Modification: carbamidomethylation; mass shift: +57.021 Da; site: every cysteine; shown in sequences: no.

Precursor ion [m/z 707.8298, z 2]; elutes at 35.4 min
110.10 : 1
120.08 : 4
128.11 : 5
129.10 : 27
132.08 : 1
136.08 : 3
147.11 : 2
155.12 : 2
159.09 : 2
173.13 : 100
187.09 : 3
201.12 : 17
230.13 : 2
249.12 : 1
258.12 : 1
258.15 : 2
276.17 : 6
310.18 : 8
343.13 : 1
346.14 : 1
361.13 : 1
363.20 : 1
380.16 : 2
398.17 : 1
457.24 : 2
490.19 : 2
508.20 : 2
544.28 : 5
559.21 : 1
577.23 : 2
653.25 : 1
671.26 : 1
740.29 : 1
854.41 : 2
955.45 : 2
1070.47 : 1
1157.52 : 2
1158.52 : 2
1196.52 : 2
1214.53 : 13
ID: TVGSDTFYSFKY
Confidence: 99%
Other candidates: none close
Mods: none | Chemical formula: C67H91N13O21 | Precursor error: -0.1 ppm | Share of listed intensity explained: 75% | Cleavages seen: 8 of 11 | Protein: Kininogen-1 (KNG1, P01042) | Taxon: Homo sapiens | Neutral mass: 1413.645 Da | Residues the ladder does not order: T1-V2, F7-Y8, K11-Y12
Ions assigned: 120.08: Imm-F, 136.08: Imm-Y, 173.13: a2, 201.12: b2, 249.12: internal TF, 258.15: b3, 276.17: internal FK, 310.18: y2, 361.13: internal GSDT, 363.20: internal SFK, 380.16: internal FYS-H2O, 398.17: internal FYS, 457.24: y3, 544.28: y4, 854.41: y6, 955.45: y7, 1070.47: y8, 1157.52: y9, 1158.52: y9 iso1, 1196.52: y10-H2O, 1214.53: y10

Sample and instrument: Species: Homo sapiens. The sample: material: urine; clinical group: healthy; extract: protein fraction (ultrafiltration retentate, digested); fraction: fraction 3-5; method: LC-MS/MS, Q Exactive. Spectra were acquired by HCD fragmentation.